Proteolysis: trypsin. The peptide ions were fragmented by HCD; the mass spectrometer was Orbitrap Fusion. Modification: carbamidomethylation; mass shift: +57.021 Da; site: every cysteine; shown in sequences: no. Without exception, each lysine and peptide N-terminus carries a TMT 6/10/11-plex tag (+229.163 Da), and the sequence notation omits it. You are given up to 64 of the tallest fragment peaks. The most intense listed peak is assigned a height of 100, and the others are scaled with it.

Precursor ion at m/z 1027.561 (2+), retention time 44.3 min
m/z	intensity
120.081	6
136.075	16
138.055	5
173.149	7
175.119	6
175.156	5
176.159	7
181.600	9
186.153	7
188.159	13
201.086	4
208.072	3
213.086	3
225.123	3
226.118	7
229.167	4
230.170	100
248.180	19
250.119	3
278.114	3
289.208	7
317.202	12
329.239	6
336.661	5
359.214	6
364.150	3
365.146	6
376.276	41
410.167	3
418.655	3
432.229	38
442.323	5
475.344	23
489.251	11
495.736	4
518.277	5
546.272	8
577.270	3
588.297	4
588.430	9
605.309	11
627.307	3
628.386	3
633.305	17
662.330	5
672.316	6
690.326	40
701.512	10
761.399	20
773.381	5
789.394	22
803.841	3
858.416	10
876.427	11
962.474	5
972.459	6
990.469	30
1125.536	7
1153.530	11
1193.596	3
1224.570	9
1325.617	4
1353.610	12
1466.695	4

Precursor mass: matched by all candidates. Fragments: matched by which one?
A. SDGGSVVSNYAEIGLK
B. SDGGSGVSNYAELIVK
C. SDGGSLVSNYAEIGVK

SDGGSGVSNYAELIVK, candidate B.

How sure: 99%
Fragment ions: 376.276 -> y1; 475.344 -> y2; 588.430 -> y3; 701.512 -> y4; 317.202 -> b1; 432.229 -> b2; 489.251 -> b3; 546.272 -> b4; 633.305 -> b5; 690.326 -> b6; 789.394 -> b7; 876.427 -> b8; 990.469 -> b9; 1153.530 -> b10; 1224.570 -> b11; 1353.610 -> b12; 1466.695 -> b13; 672.316 -> b6-H2O; 858.416 -> b8-H2O; 972.459 -> b9-H2O; 289.208 -> a1; 518.277 -> a4; 605.309 -> a5; 662.330 -> a6; 761.399 -> a7; 962.474 -> a9; 1125.536 -> a10; 1325.617 -> a12; 201.086 -> int. AE; 250.119 -> int. NY-CO; 278.114 -> int. NY; 364.150 -> int. YAE; 365.146 -> int. SNY; 136.075 -> immonium Y; 230.170 -> whole tag